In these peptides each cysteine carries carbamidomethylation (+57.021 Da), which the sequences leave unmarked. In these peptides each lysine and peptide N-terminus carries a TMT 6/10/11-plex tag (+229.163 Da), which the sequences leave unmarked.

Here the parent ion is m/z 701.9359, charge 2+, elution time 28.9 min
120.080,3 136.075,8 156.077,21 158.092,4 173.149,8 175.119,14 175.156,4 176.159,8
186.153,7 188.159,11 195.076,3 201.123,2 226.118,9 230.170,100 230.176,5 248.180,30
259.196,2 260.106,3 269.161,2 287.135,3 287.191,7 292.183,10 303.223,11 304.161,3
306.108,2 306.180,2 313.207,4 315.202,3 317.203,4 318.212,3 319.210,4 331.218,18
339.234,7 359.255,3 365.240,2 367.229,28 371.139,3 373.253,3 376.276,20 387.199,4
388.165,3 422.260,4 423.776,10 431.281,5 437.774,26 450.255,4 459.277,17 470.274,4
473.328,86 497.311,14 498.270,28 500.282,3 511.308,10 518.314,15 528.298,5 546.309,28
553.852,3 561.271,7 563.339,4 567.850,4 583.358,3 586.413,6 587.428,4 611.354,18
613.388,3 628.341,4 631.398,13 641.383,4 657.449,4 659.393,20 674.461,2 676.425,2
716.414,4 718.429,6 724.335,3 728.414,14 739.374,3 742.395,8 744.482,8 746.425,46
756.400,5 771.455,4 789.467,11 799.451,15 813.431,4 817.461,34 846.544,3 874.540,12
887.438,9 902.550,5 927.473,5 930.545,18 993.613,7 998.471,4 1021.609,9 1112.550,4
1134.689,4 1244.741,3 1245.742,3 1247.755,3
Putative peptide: TQSLSALPK
Estimated confidence: 99%
Mods: only the fixed ones; Formula: C57[13C]8H113N13[15N]2O18; Precursor error: -1.8 ppm; Backbone bonds with an ion: 8 of 8; Neutral mass: 1401.857 Da
Marked peaks: 376.276 = y1; 473.328 = y2; 586.413 = y3; 657.449 = y4; 744.482 = y5; 331.218 = b1; 459.277 = b2; 546.309 = b3; 659.393 = b4; 746.425 = b5; 817.461 = b6; 930.545 = b7; 528.298 = b3-18; 641.383 = b4-18; 728.414 = b5-18; 799.451 = b6-18; 303.223 = a1; 431.281 = a2; 518.314 = a3; 631.398 = a4; 718.429 = a5; 789.467 = a6; 902.550 = a7; 230.170 = intact tag

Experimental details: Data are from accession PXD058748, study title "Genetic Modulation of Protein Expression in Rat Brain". Organism(s): Rattus norvegicus. The peptides come from proteins digested with trypsin. Fragmentation was carried out by HCD, with Orbitrap Fusion as the instrument.